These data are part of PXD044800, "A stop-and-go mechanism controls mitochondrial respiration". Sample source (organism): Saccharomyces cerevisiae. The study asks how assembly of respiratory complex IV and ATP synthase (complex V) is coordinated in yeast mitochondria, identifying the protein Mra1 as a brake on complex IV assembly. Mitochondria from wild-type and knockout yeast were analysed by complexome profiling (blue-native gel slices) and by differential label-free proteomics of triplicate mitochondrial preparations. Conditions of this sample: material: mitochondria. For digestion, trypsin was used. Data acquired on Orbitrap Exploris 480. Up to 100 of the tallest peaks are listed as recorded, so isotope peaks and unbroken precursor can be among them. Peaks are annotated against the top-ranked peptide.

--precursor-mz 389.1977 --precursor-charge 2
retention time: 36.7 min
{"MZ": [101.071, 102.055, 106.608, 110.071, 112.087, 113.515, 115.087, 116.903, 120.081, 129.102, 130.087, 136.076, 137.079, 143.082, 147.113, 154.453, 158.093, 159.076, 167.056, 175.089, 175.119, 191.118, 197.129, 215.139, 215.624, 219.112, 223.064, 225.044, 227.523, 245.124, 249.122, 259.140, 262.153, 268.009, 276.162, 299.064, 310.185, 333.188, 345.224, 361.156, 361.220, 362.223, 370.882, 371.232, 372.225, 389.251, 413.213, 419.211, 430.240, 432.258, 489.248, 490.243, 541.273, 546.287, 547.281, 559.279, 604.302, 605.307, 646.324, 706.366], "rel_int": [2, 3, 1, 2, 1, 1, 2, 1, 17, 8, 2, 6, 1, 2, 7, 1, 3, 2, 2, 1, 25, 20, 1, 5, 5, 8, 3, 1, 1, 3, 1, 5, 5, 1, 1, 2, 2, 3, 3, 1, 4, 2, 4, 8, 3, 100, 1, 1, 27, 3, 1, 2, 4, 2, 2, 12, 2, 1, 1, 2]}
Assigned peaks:
430.240  y4
175.119  y1
191.118  a2
120.081  immonium F
559.279  y5
219.112  b2
262.153  y2
215.624  y4^2+
541.273  y5-H2O
158.093  y1-NH3
333.188  y3
102.055  immonium E
245.124  y2-NH3
159.076  int(AS)
413.213  y4-NH3
112.087  immonium R-NH3
Interpretation: AFEPASR
P(correct): 99%
Formula: C34H52N10O11; Error: -1.1 ppm; Matched intensity: 40%; Bonds covered: 5 of 6; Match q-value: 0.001; Source protein: Cytochrome b-c1 complex subunit 1, mitochondrial (COR1, P07256); Taxon: Saccharomyces cerevisiae; Neutral mass: 776.381 Da; Order not fixed by the main ion series: A1-F2